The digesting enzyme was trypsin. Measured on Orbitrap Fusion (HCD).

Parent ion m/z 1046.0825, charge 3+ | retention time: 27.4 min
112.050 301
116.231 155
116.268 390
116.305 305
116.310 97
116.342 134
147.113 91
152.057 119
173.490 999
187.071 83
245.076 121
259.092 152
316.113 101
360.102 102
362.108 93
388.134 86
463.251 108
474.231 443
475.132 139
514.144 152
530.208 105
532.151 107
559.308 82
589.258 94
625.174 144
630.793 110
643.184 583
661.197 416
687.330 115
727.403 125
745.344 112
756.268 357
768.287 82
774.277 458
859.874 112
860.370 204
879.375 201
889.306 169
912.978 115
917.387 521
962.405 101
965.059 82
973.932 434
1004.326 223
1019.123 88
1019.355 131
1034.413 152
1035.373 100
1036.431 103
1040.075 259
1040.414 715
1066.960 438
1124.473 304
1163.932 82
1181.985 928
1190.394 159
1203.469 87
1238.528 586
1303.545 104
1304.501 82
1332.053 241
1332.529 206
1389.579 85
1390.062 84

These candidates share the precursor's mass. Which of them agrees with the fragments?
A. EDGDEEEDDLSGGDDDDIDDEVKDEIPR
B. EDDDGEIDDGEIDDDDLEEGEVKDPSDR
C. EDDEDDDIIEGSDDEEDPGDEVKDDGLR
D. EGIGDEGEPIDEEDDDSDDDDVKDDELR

(B)

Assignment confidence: 98%
Annotated peaks: 474.231: y4 | 589.258: y5 | 630.793: y11^2+ | 687.330: y12^2+ | 859.874: y15^2+ | 917.387: y16^2+ | 973.932: y17^2+ | 1066.960: y19^2+ | 1124.473: y20^2+ | 1181.985: y21^2+ | 1238.528: y22^2+ | 245.076: b2 | 360.102: b3 | 475.132: b4 | 532.151: b5 | 661.197: b6 | 774.277: b7 | 889.306: b8 | 1004.326: b9 | 1190.394: b11 | 514.144: b5-H2O | 643.184: b6-H2O | 756.268: b7-H2O | 1040.075: prec-H2O^3+ | 1040.414: prec-NH3^3+ | 187.071: int(GE) | 259.092: int(EE) | 316.113: int(EEG) | 860.370: y15^2+ isotope